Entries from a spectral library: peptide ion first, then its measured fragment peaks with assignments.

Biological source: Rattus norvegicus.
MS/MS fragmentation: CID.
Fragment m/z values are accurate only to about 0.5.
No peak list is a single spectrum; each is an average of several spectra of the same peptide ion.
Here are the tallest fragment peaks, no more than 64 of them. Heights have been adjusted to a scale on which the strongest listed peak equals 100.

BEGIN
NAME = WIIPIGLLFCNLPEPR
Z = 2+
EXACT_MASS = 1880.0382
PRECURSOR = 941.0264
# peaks
<272.20, 9> (y2 or a2)
<300.20, 10> (b2)
<413.20, 6> (b3)
<498.40, 44> (y4)
<499.30, 7> (y4 13C)
<611.30, 6> (y5)
<680.50, 7> (b6)
<725.30, 7> (y6)
<726.40, 5>
<735.10, 100> (y13++)
<736.00, 17>
<754.20, 6>
<791.40, 37>
<791.80, 47> (y14++)
<792.80, 6>
<793.50, 11> (b7)
<805.30, 7>
<811.50, 12>
<812.30, 9>
<816.40, 6>
<818.90, 9>
<828.40, 19> (y7)
<829.60, 6> (y7 13C)
<868.20, 8>
<897.40, 8>
<905.00, 5>
<906.50, 16> (b8)
<907.50, 6> (b8 13C)
<908.90, 5>
<920.10, 8>
<922.60, 28>
<923.50, 22>
<924.40, 9>
<932.30, 7>
<971.60, 6>
<975.50, 35> (y8)
<976.40, 14> (y8 13C)
<1006.10, 6>
<1019.70, 6>
<1042.90, 7>
<1053.70, 9> (b9)
<1067.90, 5>
<1088.40, 24> (y9)
<1089.60, 13> (y9 13C)
<1099.40, 6>
<1115.70, 10>
<1160.20, 7>
<1160.80, 7>
<1201.60, 8> (y10)
<1258.60, 16> (y11)
<1259.50, 9> (y11 13C)
<1270.60, 7> (b11)
<1366.40, 9>
<1367.70, 7>
<1383.60, 31> (b12)
<1384.60, 21> (b12 13C)
<1468.70, 99> (y13)
<1469.70, 60> (y13 13C)
<1470.80, 7>
<1581.90, 6>
<1582.80, 6>
<1609.60, 8>
<1610.80, 6>
<1639.70, 5>
END
Confidence: very strong

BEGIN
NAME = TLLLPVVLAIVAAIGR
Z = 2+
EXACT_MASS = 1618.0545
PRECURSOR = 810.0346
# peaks
<328.20, 12> (b3)
<345.30, 12> (y3)
<416.30, 38> (y4)
<417.30, 7> (y4 13C)
<441.20, 13> (b4)
<487.30, 27> (y5)
<586.30, 18> (y6)
<646.50, 11> (y13++)
<690.20, 7>
<699.40, 22> (y7)
<700.50, 8> (y7 13C)
<736.40, 7> (b7)
<743.90, 6>
<744.70, 6>
<752.60, 7>
<764.50, 8>
<765.60, 9>
<770.40, 19> (y8)
<771.60, 9> (y8 13C)
<773.70, 8>
<774.60, 11>
<775.30, 10>
<778.60, 9>
<779.60, 15>
<783.00, 8>
<784.00, 6>
<787.20, 11>
<788.30, 7>
<788.80, 7>
<790.50, 13>
<791.40, 13>
<792.50, 21>
<793.40, 11>
<794.40, 10>
<795.20, 10>
<796.00, 9>
<797.80, 34>
<800.20, 11>
<801.80, 7>
<831.30, 7> (b8-H2O)
<850.60, 8>
<883.50, 10> (y9)
<889.40, 6>
<902.40, 7> (b9-H2O)
<920.30, 14>
<921.30, 6>
<1017.40, 9>
<1033.50, 11> (b10)
<1044.00, 7>
<1052.60, 10>
<1090.40, 7>
<1108.50, 6>
<1132.50, 21> (b11)
<1133.70, 11> (b11 13C)
<1178.70, 100> (y12)
<1179.80, 62> (y12 13C)
<1180.70, 9>
<1203.50, 35> (b12)
<1204.40, 21> (b12 13C)
<1274.50, 12>
<1275.60, 7>
<1291.80, 7> (y13)
<1387.60, 13>
<1388.80, 9>
END
Confidence: very strong

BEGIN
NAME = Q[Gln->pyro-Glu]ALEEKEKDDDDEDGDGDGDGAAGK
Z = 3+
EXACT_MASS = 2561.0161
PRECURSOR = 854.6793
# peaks
<403.30, 24> (y5)
<528.00, 14>
<575.30, 41> (y7)
<576.30, 12> (y7 13C)
<585.40, 19> (b10++)
<643.00, 32> (b11++)
<690.30, 8> (y8)
<691.30, 9> (b12-H2O++)
<700.50, 49> (b12++)
<701.40, 13>
<707.40, 11>
<713.60, 13>
<747.30, 74> (y9)
<748.30, 24> (y9 13C)
<752.00, 11>
<755.80, 9>
<756.60, 9>
<765.00, 9> (b13++)
<794.40, 9>
<796.50, 8>
<804.90, 13>
<806.00, 10>
<811.40, 12> (b7)
<812.30, 9>
<813.50, 13>
<814.00, 9>
<816.50, 9>
<818.20, 11>
<819.20, 8>
<822.50, 100> (b14++)
<823.50, 24>
<824.40, 8>
<828.40, 9>
<829.30, 11>
<835.80, 13>
<836.70, 9>
<837.50, 9>
<840.30, 10>
<842.50, 15>
<842.90, 19>
<899.60, 11>
<908.60, 73> (b16++)
<909.40, 23>
<919.30, 66> (y11)
<920.40, 28> (y11 13C)
<940.80, 10> (y19++)
<985.60, 10>
<994.60, 42> (b18++)
<995.60, 17>
<1005.20, 15>
<1034.30, 33> (y12)
<1035.30, 14> (y12 13C)
<1036.50, 9>
<1054.50, 12> (b9)
<1060.60, 10>
<1069.50, 11> (y21++)
<1071.50, 10> (b20-H2O++)
<1080.60, 35> (b20++)
<1081.50, 16>
<1145.40, 12>
<1163.30, 19> (y13)
<1164.40, 9> (y13 13C)
<1278.40, 16> (y14)
<1279.40, 9> (y14 13C)
END
Confidence: very strong

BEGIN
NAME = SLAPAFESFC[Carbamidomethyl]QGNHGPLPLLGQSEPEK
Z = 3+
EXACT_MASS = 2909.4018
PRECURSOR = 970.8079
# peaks
<549.60, 2>
<772.10, 3>
<774.30, 4> (y7)
<837.20, 3>
<874.90, 6>
<875.60, 3>
<880.60, 100> (y24+++)
<882.30, 4>
<882.90, 3>
<883.70, 2>
<884.60, 3>
<887.50, 2> (y8)
<890.60, 2>
<898.40, 5>
<899.10, 3>
<904.30, 33> (y25+++)
<905.10, 24>
<907.60, 7> (b17++)
<908.50, 4>
<917.10, 4>
<917.90, 2>
<934.00, 3>
<935.10, 4>
<936.00, 3>
<942.70, 2>
<943.80, 3>
<945.00, 8>
<945.80, 2>
<950.50, 2> (b9)
<951.70, 2>
<952.30, 3>
<953.30, 6>
<954.50, 4>
<955.80, 7>
<957.10, 3>
<958.40, 4>
<959.20, 3>
<1012.70, 4> (b19++)
<1013.50, 3>
<1054.70, 5> (y19++)
<1055.60, 2>
<1069.30, 3>
<1089.50, 2>
<1097.70, 11> (y10 or b21++)
<1098.30, 13> (y20++)
<1099.10, 5>
<1134.20, 2>
<1154.30, 3>
<1162.80, 9> (y21++)
<1163.80, 3>
<1236.30, 9> (y22++)
<1237.20, 5>
<1262.30, 2>
<1269.80, 4> (b24++)
<1270.80, 4>
<1271.80, 4>
<1272.40, 2>
<1311.80, 2>
<1320.40, 37> (y24++)
<1321.30, 23>
<1322.20, 6>
<1355.80, 7> (y25++)
<1356.80, 7>
<1383.30, 2>
END
Confidence: very strong

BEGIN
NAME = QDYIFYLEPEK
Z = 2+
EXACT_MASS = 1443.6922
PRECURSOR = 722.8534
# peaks
<226.20, 8> (b2-H2O)
<227.10, 13> (b2-NH3)
<244.20, 31> (b2)
<356.10, 25>
<392.30, 23>
<407.20, 100> (b3)
<408.30, 16> (b3 13C)
<477.80, 9>
<503.20, 26> (b4-NH3)
<520.30, 12> (b4)
<541.00, 9>
<605.50, 11>
<650.30, 14> (b5-NH3)
<652.40, 10>
<655.10, 19>
<667.40, 36> (b5)
<668.30, 11> (b5 13C)
<683.30, 8>
<692.50, 12>
<704.60, 13>
<705.20, 15>
<710.40, 18>
<710.90, 10>
<714.10, 15> (parent-H2O++)
<778.40, 24> (y6)
<779.40, 9> (y6 13C)
<795.40, 36>
<796.40, 14>
<830.10, 19>
<831.10, 13>
<834.10, 20>
<846.30, 8>
<855.30, 17>
<856.50, 12>
<878.10, 8>
<886.60, 28>
<887.40, 20>
<925.40, 14> (y7)
<926.50, 12>
<927.50, 8>
<930.40, 8>
<942.50, 51>
<943.50, 26>
<954.40, 11>
<955.40, 9>
<956.60, 11>
<957.40, 10>
<977.40, 9>
<1009.50, 21>
<1010.40, 11>
<1020.40, 9>
<1021.40, 16>
<1038.30, 82> (y8)
<1039.40, 40> (y8 13C)
<1083.40, 8>
<1089.50, 43>
<1090.50, 26>
<1183.40, 8> (y9-H2O)
<1184.50, 10>
<1201.40, 69> (y9)
<1202.40, 42> (y9 13C)
<1218.50, 69>
<1219.50, 41>
<1347.50, 9>
END
Confidence: very strong

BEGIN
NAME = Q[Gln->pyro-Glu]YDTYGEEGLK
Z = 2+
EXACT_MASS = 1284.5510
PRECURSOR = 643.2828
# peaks
<244.90, 3>
<317.30, 6> (y3)
<390.10, 6> (b3)
<446.20, 11> (y4)
<464.30, 5>
<465.50, 4>
<473.20, 31> (b4-H2O)
<474.20, 5>
<480.00, 4>
<491.20, 35> (b4)
<492.20, 5> (b4 13C)
<497.40, 5>
<506.30, 8> (y9++)
<513.60, 8>
<522.10, 3>
<543.60, 6>
<562.20, 3>
<575.20, 6> (y5)
<579.50, 5>
<580.10, 4>
<586.10, 4>
<589.00, 4>
<590.10, 3>
<591.20, 4>
<598.90, 19>
<599.90, 9>
<602.00, 4>
<606.20, 3>
<606.80, 5>
<608.20, 16>
<609.30, 6>
<610.10, 4>
<611.40, 6>
<612.20, 6>
<613.10, 5>
<614.40, 9>
<615.20, 5>
<616.60, 9>
<620.20, 6>
<621.40, 8>
<622.20, 4>
<624.30, 11>
<625.30, 62>
<626.30, 30>
<627.20, 8>
<628.70, 6>
<629.40, 5>
<630.40, 7>
<632.30, 100> (y6)
<633.30, 59>
<634.50, 36>
<635.70, 3>
<711.20, 7> (b6)
<739.40, 3>
<795.30, 34> (y7)
<796.40, 8> (y7 13C)
<811.50, 9>
<840.20, 12> (b7)
<841.30, 3> (b7 13C)
<891.20, 7>
<896.40, 6> (y8)
<969.10, 5>
<1043.30, 13>
<1139.20, 17>
END
Confidence: very strong